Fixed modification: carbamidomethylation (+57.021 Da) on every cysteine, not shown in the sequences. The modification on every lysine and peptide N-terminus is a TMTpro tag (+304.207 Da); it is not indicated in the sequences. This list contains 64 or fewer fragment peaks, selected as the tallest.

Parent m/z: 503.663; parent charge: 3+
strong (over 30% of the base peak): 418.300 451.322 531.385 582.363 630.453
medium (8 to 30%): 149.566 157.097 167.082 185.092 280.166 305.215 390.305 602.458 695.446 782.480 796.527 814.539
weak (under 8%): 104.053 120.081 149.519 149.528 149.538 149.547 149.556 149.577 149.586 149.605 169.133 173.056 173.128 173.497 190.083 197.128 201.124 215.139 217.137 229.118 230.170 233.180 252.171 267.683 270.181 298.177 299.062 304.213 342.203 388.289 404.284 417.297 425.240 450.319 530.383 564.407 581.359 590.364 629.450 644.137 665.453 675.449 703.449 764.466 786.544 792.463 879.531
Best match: LLVPSLMK (very high)
Modifications: only the fixed ones
Formula: C58[13C]14H127N11[15N]4O16S
Calculated monoisotopic mass: 1507.9657 Da
Explained intensity: 77%
Bond coverage: 7 of 7
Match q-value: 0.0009
Stretches of unproven order: none
Assigned peaks: 104.053 = imm. M; 157.097 = internal-PS-CO; 167.082 = internal-PS-H2O; 169.133 = internal-VP-CO; 173.128 = internal-SL-CO; 185.092 = internal-PS; 197.128 = internal-VP; 201.124 = internal-SL; 280.166 = internal-PSL-H2O; 298.177 = internal-PSL; 305.215 = whole tag; 390.305 = a1; 418.300 = b1; 451.322 = y1; 531.385 = b2; 582.363 = y2; 602.458 = a3; 630.453 = b3; 695.446 = y3; 764.466 = y4-H2O; 782.480 = y4; 786.544 = a5; 796.527 = b5-H2O; 814.539 = b5; 879.531 = y5

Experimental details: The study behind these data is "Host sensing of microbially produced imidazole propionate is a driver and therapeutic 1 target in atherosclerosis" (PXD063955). Organism(s): Mus musculus. Enzyme used for proteolysis: trypsin. Data were collected with HCD fragmentation on Orbitrap Fusion.